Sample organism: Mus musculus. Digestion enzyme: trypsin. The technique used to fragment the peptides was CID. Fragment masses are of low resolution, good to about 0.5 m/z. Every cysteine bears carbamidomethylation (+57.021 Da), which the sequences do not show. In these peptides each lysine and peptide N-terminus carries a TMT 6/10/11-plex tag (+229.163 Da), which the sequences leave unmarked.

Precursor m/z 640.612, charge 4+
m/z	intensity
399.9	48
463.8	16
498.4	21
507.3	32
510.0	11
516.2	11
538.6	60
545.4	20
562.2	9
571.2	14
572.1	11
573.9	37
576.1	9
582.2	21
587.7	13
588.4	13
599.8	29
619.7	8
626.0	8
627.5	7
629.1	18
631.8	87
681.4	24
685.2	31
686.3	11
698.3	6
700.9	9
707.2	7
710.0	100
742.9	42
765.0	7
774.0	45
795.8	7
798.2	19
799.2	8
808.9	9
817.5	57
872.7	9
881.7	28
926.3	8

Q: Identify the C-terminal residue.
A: R = arginine.

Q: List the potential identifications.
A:
1. AAAELLQSQGSQAGGSQTLKR, high, 99%

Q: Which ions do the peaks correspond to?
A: y7 2+ 510.0; y8 2+ 538.6; y9 2+ 573.9; b10 2+ 599.8; y16 3+ 626.0; y3-H2O 627.5; y11 2+ 681.4; b5 685.2; b5 isotope 686.3; b12-H2O 2+ 698.3; b12 2+ 707.2; y12 2+ 710.0; b13 2+ 742.9; y13-H2O 2+ 765.0; y13 2+ 774.0; y14 2+ 817.5; y15 2+ 881.7

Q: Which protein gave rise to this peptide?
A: Septin-6 (Septin6, Q9R1T4), residues 401 to 421.